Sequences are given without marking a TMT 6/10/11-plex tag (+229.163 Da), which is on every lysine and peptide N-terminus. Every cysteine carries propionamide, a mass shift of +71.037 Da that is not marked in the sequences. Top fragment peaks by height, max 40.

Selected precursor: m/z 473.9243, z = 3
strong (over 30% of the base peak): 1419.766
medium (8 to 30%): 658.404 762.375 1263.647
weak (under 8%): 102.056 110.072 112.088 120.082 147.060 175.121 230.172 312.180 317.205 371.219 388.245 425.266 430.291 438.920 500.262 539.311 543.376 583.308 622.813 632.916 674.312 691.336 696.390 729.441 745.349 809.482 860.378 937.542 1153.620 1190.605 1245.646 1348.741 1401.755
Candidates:
1. SLLDACEGRR	99%
Backbone bonds with an ion: 7 of 9
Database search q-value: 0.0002
Species: Mus musculus
Labelled peaks: imm E 102.056, imm R-NH3 112.088, y1 175.121, tag ion 230.172, b1 317.205, y3-NH3 371.219, y3 388.245, b2 430.291, y4-NH3 500.262, b3 543.376, b4 658.404, y5-NH3 674.312, y5 691.336, b5 729.441, y6-NH3 745.349, y6 762.375, y7-NH3 860.378, b9 1245.646, p 1419.766

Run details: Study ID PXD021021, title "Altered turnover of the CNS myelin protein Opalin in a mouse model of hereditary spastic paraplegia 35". The origin of the sample is Mus musculus. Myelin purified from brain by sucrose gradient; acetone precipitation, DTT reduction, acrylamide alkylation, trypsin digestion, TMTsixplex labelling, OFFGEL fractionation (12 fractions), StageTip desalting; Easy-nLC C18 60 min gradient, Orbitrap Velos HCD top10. Conditions of this sample: material: brain myelin; mixed conditions: wild type and FA2H knockout at 6, 13 and 17 months. Enzyme used for proteolysis: trypsin. The data come from LTQ Orbitrap Velos. Charge deconvolution was applied to those fragments whose charge was readable.